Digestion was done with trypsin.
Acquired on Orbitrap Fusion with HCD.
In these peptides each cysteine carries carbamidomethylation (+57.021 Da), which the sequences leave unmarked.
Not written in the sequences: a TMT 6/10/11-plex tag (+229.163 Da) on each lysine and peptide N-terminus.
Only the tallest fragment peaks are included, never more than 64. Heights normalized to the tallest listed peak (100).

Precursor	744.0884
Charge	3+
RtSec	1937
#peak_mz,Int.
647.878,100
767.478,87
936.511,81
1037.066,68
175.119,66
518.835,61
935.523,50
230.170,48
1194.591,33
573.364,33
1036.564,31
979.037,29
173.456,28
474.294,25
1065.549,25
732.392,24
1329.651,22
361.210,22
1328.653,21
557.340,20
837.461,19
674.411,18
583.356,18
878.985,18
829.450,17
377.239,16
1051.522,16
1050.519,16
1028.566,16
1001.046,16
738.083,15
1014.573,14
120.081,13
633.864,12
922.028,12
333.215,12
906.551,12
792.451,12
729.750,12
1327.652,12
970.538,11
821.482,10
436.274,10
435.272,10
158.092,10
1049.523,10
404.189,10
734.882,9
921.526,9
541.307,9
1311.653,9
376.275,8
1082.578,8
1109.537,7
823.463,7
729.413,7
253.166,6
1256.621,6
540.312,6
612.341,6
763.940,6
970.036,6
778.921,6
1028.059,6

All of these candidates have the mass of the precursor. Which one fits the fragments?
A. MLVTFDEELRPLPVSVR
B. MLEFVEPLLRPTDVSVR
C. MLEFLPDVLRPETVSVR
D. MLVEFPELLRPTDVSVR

A, which is MLVTFDEELRPLPVSVR. Ion types: b and y; matched: 22 for A, 8 for B, 7 for C and 10 for D.

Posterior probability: 0.99
Peak assignments:
- 120.081: imm. F
- 158.092: y1-NH3
- 175.119: y1
- 230.170: cleaved tag
- 333.215: a1
- 361.210: b1
- 474.294: b2
- 518.835: y9^2
- 540.312: y5-NH3
- 557.340: y5
- 573.364: b3
- 583.356: y10^2
- 647.878: y11^2
- 674.411: b4
- 732.392: b10^2
- 738.083: precursor-H2O^3
- 767.478: y7
- 778.921: y13^2
- 821.482: b5
- 829.450: y14^2
- 837.461: b12^2
- 878.985: y15^2
- 906.551: y8-NH3
- 935.523: b14^2
- 936.511: b6
- 970.036: b15-H2O^2
- 970.538: b15-H2O^2 M+1
- 979.037: b15^2
- 1028.566: b16^2
- 1065.549: b7
- 1194.591: b8